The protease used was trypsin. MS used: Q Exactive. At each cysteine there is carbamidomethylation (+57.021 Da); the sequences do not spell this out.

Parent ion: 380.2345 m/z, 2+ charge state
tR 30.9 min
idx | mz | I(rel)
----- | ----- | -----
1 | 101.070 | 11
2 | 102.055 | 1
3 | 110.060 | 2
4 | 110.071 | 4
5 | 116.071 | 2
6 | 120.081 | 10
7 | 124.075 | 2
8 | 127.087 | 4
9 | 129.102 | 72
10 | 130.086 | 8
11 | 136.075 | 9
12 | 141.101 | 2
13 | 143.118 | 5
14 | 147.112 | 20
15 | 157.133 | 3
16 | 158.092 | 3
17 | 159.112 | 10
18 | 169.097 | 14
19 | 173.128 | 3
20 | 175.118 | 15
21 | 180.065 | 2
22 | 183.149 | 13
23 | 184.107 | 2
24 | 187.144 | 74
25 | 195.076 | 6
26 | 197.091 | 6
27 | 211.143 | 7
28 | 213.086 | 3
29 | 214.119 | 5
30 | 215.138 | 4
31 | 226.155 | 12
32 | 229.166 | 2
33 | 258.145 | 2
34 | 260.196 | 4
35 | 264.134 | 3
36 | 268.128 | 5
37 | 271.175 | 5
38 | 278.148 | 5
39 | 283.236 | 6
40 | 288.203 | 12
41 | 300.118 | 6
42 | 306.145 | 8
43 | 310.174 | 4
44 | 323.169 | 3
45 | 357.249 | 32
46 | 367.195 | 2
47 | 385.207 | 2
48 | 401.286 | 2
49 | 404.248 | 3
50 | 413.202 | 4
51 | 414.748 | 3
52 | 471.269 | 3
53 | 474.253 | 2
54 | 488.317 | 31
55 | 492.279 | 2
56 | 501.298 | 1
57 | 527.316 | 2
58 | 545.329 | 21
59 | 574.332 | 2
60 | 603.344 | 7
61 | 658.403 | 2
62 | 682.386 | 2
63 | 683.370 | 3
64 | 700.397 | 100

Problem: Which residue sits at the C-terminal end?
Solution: Residue: lysine (K).

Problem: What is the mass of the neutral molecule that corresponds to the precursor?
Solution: Applying (m/z − 1.00728) × 2 yields 758.454 Da.

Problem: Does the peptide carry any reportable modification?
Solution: No, none to report.

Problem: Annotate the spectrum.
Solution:
y_1-H2O	129.102
y_1-NH3	130.086
y_1	147.112
a_2	187.144
b_2	215.138
y_2	260.196
y_3	357.249
b_4-H2O	385.207
y_5-H2O	527.316
y_5	545.329

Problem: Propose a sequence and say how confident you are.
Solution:
1. TISTPIK (0.99)
Another precursor seems to contribute: VNPKPDSIIR, 3+, precursor 380.22. Ions: y_1 175.118, b_2 214.119, y_2 288.203, y_3 401.286, y_4 488.317, y_5 603.344, y_6 700.397